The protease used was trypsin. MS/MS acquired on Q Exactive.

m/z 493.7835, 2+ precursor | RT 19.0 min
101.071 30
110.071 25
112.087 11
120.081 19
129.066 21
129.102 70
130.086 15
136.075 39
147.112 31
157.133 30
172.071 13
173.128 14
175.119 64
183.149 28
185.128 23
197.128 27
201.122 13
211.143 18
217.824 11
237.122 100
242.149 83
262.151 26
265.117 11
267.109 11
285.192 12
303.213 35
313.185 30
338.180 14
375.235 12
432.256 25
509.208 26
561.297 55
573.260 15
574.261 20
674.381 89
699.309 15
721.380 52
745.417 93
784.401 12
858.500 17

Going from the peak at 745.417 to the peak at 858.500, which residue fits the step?
Between the peaks lies a gap of 113.083, matching leucine or isoleucine (L/I), for which the residue mass is 113.084.

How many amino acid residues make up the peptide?
Residues: 9.

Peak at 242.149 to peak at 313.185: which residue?
A gap of 71.036 fits alanine (A), residue mass 71.037.

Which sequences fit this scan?
GALALEEKR
Chance of being right: 90%

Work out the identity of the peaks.
101.071 = a2+, 112.087 = imm R-NH3, 129.066 = b2+, 157.133 = int(AL-CO), 175.119 = y1+, 185.128 = int(AL), 242.149 = b3+, 285.192 = a4+, 303.213 = y2+, 313.185 = b4+, 432.256 = y3+, 561.297 = y4+, 674.381 = y5+, 745.417 = y6+, 858.500 = y7+

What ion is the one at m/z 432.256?
m/z 432.256 corresponds to y3+, i.e. the last 3 residues (EKR), charge 1+.

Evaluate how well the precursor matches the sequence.
Taking 493.7851 as the calculated m/z, the error equals -3.2 ppm.

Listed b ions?
b2, b3 and b4.

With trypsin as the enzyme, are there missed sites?
1 (after K8).